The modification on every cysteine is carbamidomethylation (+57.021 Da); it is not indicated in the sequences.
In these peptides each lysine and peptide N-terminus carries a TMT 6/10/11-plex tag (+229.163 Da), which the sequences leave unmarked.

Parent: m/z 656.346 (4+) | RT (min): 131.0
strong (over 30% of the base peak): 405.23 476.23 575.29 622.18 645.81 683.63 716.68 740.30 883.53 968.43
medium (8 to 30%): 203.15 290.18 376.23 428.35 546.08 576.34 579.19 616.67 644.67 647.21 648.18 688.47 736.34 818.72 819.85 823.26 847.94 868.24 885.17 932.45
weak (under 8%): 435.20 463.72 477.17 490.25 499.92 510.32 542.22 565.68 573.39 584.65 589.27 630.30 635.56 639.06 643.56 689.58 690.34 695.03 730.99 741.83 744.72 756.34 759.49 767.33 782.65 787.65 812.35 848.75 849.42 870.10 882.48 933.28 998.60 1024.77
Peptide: VAALSLAAGEDEHAAVEALVADDR 99%
Mods: only the fixed ones | Formula: C109[13C]4H185N30[15N]O40 | Explained intensity: 30% | Backbone bonds with an ion: 9 of 23 | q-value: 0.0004 | Order taken from the database: V1-A7, A8-A15, D23-R24
Marked peaks: 575.29 = y5, 476.23 = y4, 968.43 = b18++, 405.23 = y3, 818.72 = b15++, 576.34 = y5 iso1, 868.24 = b16++, 688.47 = y6, 932.45 = b17++, 428.35 = b7++, 290.18 = y2, 203.15 = y3++, 477.17 = y4 iso1, 1024.77 = b19++, 689.58 = y6 iso1, 759.49 = y7

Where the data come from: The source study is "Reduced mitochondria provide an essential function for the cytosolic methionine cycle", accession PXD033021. The sample was obtained from Paratrimastix pyriformis. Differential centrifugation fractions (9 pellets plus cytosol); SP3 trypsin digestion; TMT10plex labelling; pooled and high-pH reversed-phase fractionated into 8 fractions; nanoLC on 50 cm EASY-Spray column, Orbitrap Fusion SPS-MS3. Sample conditions: material: cells; tmt channels: differential centrifugation subcellular fractions (LOPIT). The proteins underwent trypsin digestion. Instrument: Orbitrap Fusion, CID. Fragments were measured at unit resolution, so match them within 0.5 m/z.